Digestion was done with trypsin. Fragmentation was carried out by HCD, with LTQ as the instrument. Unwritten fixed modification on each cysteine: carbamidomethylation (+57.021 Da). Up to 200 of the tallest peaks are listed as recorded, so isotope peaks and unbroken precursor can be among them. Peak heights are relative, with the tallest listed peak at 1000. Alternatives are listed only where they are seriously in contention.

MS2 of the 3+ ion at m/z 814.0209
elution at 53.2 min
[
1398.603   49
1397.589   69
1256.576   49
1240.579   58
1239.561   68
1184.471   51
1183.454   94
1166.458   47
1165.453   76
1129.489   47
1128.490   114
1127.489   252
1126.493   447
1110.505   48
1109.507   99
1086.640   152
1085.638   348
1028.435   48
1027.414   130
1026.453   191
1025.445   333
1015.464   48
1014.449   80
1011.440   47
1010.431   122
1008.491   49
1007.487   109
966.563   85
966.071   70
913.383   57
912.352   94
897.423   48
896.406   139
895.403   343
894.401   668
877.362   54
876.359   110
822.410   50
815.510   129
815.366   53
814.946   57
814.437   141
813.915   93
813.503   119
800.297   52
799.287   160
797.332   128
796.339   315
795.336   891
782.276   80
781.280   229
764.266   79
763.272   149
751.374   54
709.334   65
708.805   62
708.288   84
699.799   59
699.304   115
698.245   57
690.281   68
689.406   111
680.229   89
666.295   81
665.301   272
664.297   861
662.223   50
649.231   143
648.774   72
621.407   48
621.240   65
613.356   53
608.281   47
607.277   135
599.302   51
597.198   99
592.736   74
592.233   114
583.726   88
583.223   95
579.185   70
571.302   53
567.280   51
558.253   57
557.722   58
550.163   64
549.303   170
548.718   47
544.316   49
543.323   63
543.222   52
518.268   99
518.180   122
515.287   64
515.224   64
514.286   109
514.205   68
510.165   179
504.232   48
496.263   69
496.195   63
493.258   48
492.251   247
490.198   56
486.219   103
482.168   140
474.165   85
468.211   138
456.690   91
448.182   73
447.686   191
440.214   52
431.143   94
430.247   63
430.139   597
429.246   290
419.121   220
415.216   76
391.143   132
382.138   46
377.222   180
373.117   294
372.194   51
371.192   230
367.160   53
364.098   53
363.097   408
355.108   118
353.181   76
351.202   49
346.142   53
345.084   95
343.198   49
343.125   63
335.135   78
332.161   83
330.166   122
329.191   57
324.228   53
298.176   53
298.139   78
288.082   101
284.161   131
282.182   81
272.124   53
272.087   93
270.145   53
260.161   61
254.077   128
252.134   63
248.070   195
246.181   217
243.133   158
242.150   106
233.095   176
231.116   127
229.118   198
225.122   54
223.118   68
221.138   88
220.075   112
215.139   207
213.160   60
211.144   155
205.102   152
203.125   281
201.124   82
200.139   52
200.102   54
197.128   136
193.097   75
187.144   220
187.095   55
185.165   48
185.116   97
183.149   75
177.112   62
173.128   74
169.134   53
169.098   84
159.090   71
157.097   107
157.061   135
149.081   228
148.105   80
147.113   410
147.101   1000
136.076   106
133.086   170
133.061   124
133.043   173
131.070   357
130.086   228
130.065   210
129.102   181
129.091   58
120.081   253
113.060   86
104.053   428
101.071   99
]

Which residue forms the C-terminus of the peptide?
Lysine, K.

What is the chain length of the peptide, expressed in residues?
The peptide is 22 residues long.

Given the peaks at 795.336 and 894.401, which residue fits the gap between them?
The spacing comes out at 99.065. That corresponds to valine (V), residue mass 99.068.

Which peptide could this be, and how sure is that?
1. CSDFSTTIDSSLTMVMGDDMVK, probability 99%

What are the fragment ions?
| m/z | ion |
|---|---|
| 147.113 | y1 +K |
| 246.181 | y2 +V |
| 377.222 | y3 +M |
| 492.251 | y4 +D |
| 607.277 | y5 +D |
| 664.297 | y6 +G |
| 795.336 | y7 +M |
| 894.401 | y8 +V |
| 1025.445 | y9 +M |
| 1126.493 | y10 +T |
| 248.070 | b2 +CS |
| 363.097 | b3 +D |
| 510.165 | b4 +F |
| 597.198 | b5 +S |
| 698.245 | b6 +T |
| 799.287 | b7 +T |
| 1027.414 | b9 +ID |
| 129.102 | y1-H2O |
| 130.086 | y1-NH3 |
| 345.084 | b3-H2O |
| 579.185 | b5-H2O |
| 680.229 | b6-H2O |
| 781.280 | b7-H2O |
| 1183.454 | b11-H2O |
| 1397.589 | b13-H2O |
| 133.043 | a1 |
| 220.075 | a2 |
| 482.168 | a4 |
| 288.082 | GDD internal |
| 330.166 | TID internal |
| 346.142 | DMV internal |
| 419.121 | MGDD internal |
| 104.053 | imm(M) |
| 120.081 | imm(F) |
| 364.098 | b3 iso1 |
| 493.258 | y4 iso1 |
| 608.281 | y5 iso1 |
| 665.301 | y6 iso1 |
| 782.276 | b7-H2O iso1 |
| 796.339 | y7 iso1 |
| 800.297 | b7 iso1 |
| 895.403 | y8 iso1 |
| 896.406 | y8 iso2 |
| 1026.453 | y9 iso1 |
| 1127.489 | y10 iso1 |
| 1128.490 | y10 iso2 |
| 1129.489 | y10 iso3 |
| 1398.603 | b13-H2O iso1 |

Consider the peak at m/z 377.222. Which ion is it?
The peak at m/z 377.222 is the ion y3, which here means the last 3 residues (MVK), charge 1+.